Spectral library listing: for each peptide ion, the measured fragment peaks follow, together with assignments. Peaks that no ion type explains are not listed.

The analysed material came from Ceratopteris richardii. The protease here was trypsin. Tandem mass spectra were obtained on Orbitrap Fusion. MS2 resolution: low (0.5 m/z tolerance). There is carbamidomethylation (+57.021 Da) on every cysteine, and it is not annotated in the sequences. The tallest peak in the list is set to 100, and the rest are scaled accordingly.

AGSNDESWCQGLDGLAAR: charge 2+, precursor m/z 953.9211
317.29 19 y3
487.31 34 y5
557.16 16 b6-NH3
602.35 44 y6
772.34 66 y8
773.22 15 y8 M+1
900.24 28 y9
1060.51 100 y10
1061.44 48 y10 M+1
1246.58 51 y11
1247.53 47 y11 M+1
1333.68 49 y12
1334.66 37 y12 M+1
1420.48 33 b13
1421.47 16 b13 M+1
1462.58 15 y13
Match confidence: very high